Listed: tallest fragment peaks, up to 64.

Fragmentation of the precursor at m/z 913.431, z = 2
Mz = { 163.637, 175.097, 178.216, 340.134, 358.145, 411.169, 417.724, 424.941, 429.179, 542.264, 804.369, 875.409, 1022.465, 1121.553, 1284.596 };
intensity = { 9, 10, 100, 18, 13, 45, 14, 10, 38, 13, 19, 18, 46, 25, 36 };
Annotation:
- 804.369: y6
- 875.409: y7 +A
- 1022.465: y8 +F
- 1121.553: y9 +V
- 1284.596: y10 +Y
- 358.145: b3 +C[+39.9949]IT
- 429.179: b4 +A
- 542.264: b5 +L
- 340.134: b3-H2O
- 411.169: b4-H2O
Rank 1: C[+39.9949]ITALYVFAETHFDR
Confidence in the match: 0.70
Precursor neutral mass: 1824.847 Da

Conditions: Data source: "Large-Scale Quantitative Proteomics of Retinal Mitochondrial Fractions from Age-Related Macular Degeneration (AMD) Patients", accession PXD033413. Species sampled: Homo sapiens. Sample details: material: retinal pigment epithelium, organelle-enriched fraction; clinical group: early AMD (Minnesota Grading System stage 2). The digestion used trypsin. Data acquired on Orbitrap Fusion Lumos.